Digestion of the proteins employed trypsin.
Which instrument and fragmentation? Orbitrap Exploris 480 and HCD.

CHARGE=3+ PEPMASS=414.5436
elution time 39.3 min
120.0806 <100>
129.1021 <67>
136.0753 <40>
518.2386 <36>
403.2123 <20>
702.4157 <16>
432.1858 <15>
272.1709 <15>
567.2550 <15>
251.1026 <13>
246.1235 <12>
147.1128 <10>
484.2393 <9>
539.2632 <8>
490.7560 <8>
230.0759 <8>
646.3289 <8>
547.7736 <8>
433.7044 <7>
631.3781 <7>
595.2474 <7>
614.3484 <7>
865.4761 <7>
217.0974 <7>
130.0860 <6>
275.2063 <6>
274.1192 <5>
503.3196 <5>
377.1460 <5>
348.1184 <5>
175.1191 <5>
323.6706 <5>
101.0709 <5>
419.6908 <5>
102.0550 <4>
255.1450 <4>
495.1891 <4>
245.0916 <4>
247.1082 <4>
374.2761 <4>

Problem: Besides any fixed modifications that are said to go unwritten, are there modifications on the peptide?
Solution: Nope.

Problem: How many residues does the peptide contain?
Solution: 10 residues.

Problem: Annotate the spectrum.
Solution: 147.1128 y1 +K, 275.2063 y2 +K, 374.2761 y3 +V, 503.3196 y4 +E, 631.3781 y5 +Q, 702.4157 y6 +A, 865.4761 y7 +Y, 490.7560 y8²⁺ +D, 547.7736 y9²⁺ +N, 377.1460 b3 +FND, 129.1021 y1-H2O, 130.0860 y1-NH3, 614.3484 y5-NH3, 245.0916 b2-NH3, 230.0759 ND internal, 101.0709 immonium Q, 102.0550 immonium E, 120.0806 immonium F, 136.0753 immonium Y

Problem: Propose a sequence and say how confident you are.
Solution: FNDYAQEVKK, probability 99%

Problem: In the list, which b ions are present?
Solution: b3.

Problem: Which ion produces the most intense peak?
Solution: m/z 120.0806 is assigned as immonium F, that is, the immonium ion of phenylalanine.

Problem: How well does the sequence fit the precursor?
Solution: Error +0.1 ppm vs. calculated m/z 414.5435.